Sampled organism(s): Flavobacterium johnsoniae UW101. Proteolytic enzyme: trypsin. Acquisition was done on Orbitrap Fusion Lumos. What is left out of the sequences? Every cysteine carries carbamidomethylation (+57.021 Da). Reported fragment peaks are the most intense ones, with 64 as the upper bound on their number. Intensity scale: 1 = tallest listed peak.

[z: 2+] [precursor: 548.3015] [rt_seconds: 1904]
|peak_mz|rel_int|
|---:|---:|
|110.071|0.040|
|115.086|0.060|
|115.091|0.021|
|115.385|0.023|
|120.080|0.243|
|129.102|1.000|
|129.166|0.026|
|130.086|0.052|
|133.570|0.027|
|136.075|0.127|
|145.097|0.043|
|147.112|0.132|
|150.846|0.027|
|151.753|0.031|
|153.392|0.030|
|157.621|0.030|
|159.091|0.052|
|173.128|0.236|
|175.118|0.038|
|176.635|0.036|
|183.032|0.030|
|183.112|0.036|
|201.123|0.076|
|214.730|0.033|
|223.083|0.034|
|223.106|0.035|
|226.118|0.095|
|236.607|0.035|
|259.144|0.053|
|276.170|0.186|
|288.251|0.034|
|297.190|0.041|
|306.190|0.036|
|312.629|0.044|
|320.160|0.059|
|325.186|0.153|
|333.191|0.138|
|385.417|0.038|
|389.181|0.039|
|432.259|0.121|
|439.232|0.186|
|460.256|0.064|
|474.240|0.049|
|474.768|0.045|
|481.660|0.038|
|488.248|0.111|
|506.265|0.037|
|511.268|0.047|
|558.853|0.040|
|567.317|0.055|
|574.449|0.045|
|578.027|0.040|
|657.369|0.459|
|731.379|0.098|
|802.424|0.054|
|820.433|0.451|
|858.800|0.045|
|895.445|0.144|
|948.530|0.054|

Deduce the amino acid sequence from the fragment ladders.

From precursor m/z 548.3015 and charge 2+, the neutral mass comes to 1094.588 Da.

Take water plus a proton (19.018) as the start and read the y series from the C-terminus:
y1 147.112: +128.094 = K
y2 333.191: +186.079 = W
y3 432.259: +99.068 = V
y5 657.369: +225.110 = a gap consistent with P + Q
y6 820.433: +163.064 = Y
y7 948.530: +128.097 = K
What is left from the last y ion to MH+: 147.07 = F

b ladder as read from the N-terminus, with a proton (1.007) as the base:
b2 276.170: +275.163 = a gap consistent with F + K
b3 439.232: +163.062 = Y

Together the steps give FKY(225.110 Da)VWK, with each open stretch written as its mass.

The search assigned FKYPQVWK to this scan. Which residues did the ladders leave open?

225.110: PQ, 225.111 by calculation
Its calculated mass is 1094.591 Da, and the precursor gives 1094.588.

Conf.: very high, 99%
Explained peaks: 129.102 is y1-H2O, 657.369 is y5, 820.433 is y6, 120.080 is immonium F, 276.170 is b2, 439.232 is b3, 325.186 is int. PQV, 333.191 is y2, 147.112 is y1, 136.075 is immonium Y, 432.259 is y3, 488.248 is int. YPQV, 226.118 is int. PQ, 948.530 is y7, 259.144 is b2-NH3, 159.091 is immonium W, 130.086 is y1-NH3, 511.268 is int. PQVW, 474.768 is y7(2+), 389.181 is int. YPQ